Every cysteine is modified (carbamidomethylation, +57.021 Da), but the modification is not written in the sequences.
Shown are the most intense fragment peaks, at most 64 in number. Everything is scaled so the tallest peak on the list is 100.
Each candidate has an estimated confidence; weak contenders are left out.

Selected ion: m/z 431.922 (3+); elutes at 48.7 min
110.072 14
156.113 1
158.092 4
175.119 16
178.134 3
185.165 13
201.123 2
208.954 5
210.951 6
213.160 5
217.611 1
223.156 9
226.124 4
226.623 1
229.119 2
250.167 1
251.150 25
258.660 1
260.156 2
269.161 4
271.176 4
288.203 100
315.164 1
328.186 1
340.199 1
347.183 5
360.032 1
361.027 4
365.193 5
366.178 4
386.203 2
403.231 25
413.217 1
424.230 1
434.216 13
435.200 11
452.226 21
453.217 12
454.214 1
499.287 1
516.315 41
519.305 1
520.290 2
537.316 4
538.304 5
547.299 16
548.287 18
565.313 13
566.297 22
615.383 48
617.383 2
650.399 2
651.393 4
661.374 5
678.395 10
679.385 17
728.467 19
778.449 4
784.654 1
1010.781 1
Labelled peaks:
y(1)	175.119
y(2)	288.203
y(3)	403.231
y(4)	516.315
y(4)++	258.660
y(5)	615.383
y(6)	728.467
b(2)	251.150
b(3)	366.178
b(5)	566.297
b(6)	679.385
b(7)	778.449
y(1)-NH3	158.092
y(2)-NH3	271.176
y(3)-NH3	386.203
y(4)-NH3	499.287
b(4)-H2O	435.200
b(5)-H2O	548.287
b(6)-H2O	661.374
a(2)	223.156
a(5)	538.304
internal LV-CO	185.165
internal SI	201.123
internal LV	213.160
internal LN[Deamidated]	229.119
internal VLD	328.186
imm. H	110.072
Putative peptide: HLN[Deamidated]SILVLDLR
Match confidence: good, 95%
Could also be: -
Modifications: deamidation on N3
Molecular formula: C58H100N16O17
Source protein: Leucine-rich repeat-containing protein 40 (LRRC40, Q9H9A6)
Species: Homo sapiens
Measured neutral mass: 1292.744 Da

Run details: Sample origin: Homo sapiens. The proteins were cleaved with trypsin. Fragment ions were generated by HCD.